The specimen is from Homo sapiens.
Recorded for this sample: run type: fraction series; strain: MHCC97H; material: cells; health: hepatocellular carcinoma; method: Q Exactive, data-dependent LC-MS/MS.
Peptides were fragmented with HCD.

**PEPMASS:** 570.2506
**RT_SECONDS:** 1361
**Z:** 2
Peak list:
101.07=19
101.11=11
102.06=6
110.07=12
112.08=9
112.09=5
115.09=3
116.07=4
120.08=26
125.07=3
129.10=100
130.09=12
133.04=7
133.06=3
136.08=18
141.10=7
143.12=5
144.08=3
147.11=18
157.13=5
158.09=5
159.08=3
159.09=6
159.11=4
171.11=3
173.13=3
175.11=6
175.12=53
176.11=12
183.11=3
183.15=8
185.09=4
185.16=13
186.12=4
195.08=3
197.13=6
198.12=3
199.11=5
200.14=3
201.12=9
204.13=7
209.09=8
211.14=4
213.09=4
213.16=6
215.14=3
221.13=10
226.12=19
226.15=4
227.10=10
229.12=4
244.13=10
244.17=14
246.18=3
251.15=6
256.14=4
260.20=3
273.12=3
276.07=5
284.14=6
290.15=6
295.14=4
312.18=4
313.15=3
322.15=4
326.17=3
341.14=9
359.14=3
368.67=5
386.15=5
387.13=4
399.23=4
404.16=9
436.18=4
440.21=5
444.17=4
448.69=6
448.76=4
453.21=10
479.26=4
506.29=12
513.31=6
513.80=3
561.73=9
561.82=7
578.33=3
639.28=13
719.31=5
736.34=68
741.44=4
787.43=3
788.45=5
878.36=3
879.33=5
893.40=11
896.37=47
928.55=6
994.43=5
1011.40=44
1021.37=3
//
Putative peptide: KDC[+57.0215]PWYDR, confident
Elemental formula: C50H70N14O15S
Calculated mass: 1138.4866 Da
Precursor mass error: +0.1 ppm
Matched intensity: 44%
Backbone bonds with an ion: 7 of 7
Source protein: Cleavage and polyadenylation specificity factor subunit 4 (CPSF4, O95639)
Position in protein: 122-129
Species: Homo sapiens
Observed mass: 1138.487 Da
Order taken from the database: none
Fragment assignments:
736.34	y5
175.12	y1
896.37	y6
1011.40	y7
226.12	b2-H2O
136.08	imm(Y)
639.28	y4
101.11	a1
244.13	b2
227.10	b2-NH3
453.21	y3
404.16	b3
561.73	prec-NH3++
133.04	imm(C(cam))
284.14	internal PW
159.09	imm(W)
448.69	y6++
290.15	y2
719.31	y5-NH3
158.09	y1-NH3
112.09	imm(R-NH3)
386.15	b3-H2O
368.67	y5++
276.07	internal DC[+57.0215]
879.33	y6-NH3
387.13	b3-NH3
444.17	internal C[+57.0215]PW
436.18	y3-NH3
256.14	internal PW-CO
878.36	y6-H2O
273.12	y2-NH3